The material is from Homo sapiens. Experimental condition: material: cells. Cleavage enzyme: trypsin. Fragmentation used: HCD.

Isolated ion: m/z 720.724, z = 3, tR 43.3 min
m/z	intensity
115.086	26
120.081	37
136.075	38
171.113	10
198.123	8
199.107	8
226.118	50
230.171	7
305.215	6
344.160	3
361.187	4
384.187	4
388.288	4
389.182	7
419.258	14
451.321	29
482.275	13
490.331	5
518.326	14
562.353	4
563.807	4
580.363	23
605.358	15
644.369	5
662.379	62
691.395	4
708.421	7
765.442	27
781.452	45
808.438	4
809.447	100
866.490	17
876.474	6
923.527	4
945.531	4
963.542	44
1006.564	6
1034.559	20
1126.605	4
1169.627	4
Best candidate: (tmtpro)-NVSGFPQYPTGQEK(tmtpro)
Match confidence: 0.99
Calculated monoisotopic mass: 2159.1508 Da
From protein: Transcription factor 20 (TCF20, Q9UGU0)
Ions assigned:
115.086	26	?
120.081	37	imm(F)
136.075	38	imm(Y)
171.113	10	int PT-CO
198.123	8	int PQ-CO
199.107	8	int PT
226.118	50	int PQ
230.171	7	?
305.215	6	cleaved tag
344.160	3	?
361.187	4	?
384.187	4	int PTGQ
388.288	4	?
389.182	7	int PQY
419.258	14	b1
451.321	29	y1
482.275	13	y6²⁺
490.331	5	a2
518.326	14	b2
562.353	4	y2-H2O
563.807	4	y7²⁺
580.363	23	y2
605.358	15	b3
644.369	5	b4-H2O
662.379	62	b4
691.395	4	y3-NH3
708.421	7	y3
765.442	27	y4
781.452	45	a5
808.438	4	?
809.447	100	b5
866.490	17	y5
876.474	6	?
923.527	4	?
945.531	4	y6-H2O
963.542	44	y6
1006.564	6	a7
1034.559	20	b7
1126.605	4	y7
1169.627	4	?